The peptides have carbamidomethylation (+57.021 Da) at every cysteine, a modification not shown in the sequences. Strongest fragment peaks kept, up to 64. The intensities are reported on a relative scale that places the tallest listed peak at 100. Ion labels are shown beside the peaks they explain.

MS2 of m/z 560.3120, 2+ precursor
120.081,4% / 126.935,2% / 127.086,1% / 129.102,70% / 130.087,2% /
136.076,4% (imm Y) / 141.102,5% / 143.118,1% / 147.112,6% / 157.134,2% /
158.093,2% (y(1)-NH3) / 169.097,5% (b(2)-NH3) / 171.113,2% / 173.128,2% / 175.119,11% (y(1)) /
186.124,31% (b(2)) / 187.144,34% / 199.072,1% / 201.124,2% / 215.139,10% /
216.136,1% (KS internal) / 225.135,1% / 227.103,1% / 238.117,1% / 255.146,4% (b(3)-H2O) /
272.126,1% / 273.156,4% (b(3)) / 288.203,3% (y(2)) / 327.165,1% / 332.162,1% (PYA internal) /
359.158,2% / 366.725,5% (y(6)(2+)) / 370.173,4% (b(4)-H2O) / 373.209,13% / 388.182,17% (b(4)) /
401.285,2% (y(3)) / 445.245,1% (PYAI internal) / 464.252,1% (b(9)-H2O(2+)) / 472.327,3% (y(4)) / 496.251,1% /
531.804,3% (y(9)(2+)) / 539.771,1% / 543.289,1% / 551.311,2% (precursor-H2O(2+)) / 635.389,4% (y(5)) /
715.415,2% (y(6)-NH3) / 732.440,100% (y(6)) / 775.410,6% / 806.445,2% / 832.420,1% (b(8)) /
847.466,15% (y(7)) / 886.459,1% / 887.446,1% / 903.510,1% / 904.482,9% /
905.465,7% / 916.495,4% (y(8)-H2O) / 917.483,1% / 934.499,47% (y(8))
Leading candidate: GKSDPYAIIR
ID confidence: 99%
Chemical formula: C50H82N14O15; Monoisotopic mass: 1118.6084 Da; Share of listed intensity explained: 59%; Cleavages seen: 9 of 9; Protein match: Extended synaptotagmin-3 (esyt3, A0A2B4RT08); Location: 321-330; Order not shown by the fragments: none

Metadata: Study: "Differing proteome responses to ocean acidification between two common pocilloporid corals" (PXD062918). Species: Stylophora pistillata. Proteolytic enzyme: trypsin. The peptide ions were fragmented by HCD.